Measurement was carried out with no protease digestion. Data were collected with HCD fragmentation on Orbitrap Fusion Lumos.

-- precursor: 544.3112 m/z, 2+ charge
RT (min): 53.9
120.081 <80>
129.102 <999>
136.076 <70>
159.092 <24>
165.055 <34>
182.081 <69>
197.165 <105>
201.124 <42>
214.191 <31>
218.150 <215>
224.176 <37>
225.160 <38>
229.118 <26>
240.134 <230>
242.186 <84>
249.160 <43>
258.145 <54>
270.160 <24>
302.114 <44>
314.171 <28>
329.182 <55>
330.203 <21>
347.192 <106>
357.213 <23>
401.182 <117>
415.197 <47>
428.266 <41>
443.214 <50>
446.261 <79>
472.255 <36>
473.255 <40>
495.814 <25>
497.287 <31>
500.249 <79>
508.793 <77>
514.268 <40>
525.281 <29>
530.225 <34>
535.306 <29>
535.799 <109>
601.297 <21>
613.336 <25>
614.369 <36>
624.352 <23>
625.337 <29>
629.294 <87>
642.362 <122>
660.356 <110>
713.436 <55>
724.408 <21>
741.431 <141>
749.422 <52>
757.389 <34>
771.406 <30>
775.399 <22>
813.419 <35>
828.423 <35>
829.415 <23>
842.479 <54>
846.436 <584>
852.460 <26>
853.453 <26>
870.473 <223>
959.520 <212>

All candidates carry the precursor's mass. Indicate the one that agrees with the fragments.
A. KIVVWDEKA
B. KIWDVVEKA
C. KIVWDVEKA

Which one? B, KIWDVVEKA.

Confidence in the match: 99%
Matched peaks: 218.15 is y2 +KA, 347.19 is y3 +E, 446.26 is y4 +V, 660.36 is y6 +DV, 846.44 is y7 +W, 959.52 is y8 +I, 242.19 is b2 +KI, 428.27 is b3 +W, 642.36 is b5 +DV, 741.43 is b6 +V, 870.47 is b7 +E, 201.12 is y2-NH3, 329.18 is y3-H2O, 828.42 is y7-H2O, 829.42 is y7-NH3, 224.18 is b2-H2O, 225.16 is b2-NH3, 525.28 is b4-H2O, 624.35 is b5-H2O, 625.34 is b5-NH3, 724.41 is b6-NH3, 852.46 is b7-H2O, 853.45 is b7-NH3, 214.19 is a2, 614.37 is a5, 713.44 is a6, 842.48 is a7, 535.31 is precursor-H2O++, 535.80 is precursor-NH3++, 229.12 is int(VE), 240.13 is int(EK-H2O), 258.15 is int(EK), 302.11 is int(WD), 314.17 is int(DVV), 357.21 is int(VEK), 401.18 is int(WDV), 415.20 is int(IWD), 443.21 is int(DVVE), 500.25 is int(WDVV), 514.27 is int(IWDV), 159.09 is imm. W